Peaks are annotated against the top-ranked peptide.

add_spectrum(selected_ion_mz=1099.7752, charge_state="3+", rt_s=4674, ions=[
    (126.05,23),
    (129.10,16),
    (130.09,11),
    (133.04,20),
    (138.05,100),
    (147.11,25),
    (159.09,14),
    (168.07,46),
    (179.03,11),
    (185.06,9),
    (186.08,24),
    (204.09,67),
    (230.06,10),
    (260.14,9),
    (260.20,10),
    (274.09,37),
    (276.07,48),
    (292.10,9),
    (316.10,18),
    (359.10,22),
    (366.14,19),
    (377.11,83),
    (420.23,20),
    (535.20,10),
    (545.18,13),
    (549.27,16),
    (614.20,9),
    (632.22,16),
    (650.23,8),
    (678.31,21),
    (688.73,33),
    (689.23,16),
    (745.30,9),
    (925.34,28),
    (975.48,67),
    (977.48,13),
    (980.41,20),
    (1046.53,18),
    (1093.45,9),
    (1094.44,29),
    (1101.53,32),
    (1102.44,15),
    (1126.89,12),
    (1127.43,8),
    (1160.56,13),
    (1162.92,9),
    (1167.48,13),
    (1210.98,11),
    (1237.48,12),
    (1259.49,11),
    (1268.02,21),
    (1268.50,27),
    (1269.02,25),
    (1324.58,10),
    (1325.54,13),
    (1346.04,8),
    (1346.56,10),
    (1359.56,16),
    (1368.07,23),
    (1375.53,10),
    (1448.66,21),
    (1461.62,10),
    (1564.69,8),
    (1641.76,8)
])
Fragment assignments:
y(1)	147.11
y(2)	260.20
y(3)	420.23
y(4)	549.27
y(5)	678.31
y(8)	975.48
y(9)	1046.53
y(10)	1160.56
y(12)	1448.66
y(21) 2+	1167.48
y(22) 2+	1210.98
y(23) 2+	1268.02
y(24) 2+	1324.58
y(25) 2+	1368.07
b(2)	276.07
b(3)	377.11
b(5)	650.23
y(1)-H2O	129.10
y(1)-NH3	130.09
y(20)-NH3 2+	1093.45
y(23)-NH3 2+	1259.49
y(25)-NH3 2+	1359.56
b(3)-H2O	359.10
b(4)-H2O	545.18
b(5)-H2O	632.22
b(6)-H2O	745.30
a(1)	133.04
imm W	159.09
Proposed sequence: C(cam)DTWSINSMGADGTTVDC(cam)QNAPTVEEC(cam)LK and a calcium ion in place of two protons (+37.947 Da), position not fixed by the fragments [90%]
Precursor neutral mass: 3296.304 Da

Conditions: This one is from Dicentrarchus labrax. Recorded for this sample: material: blood serum. Proteolytic enzyme: trypsin. Mass spectrometer used: Orbitrap Exploris 480.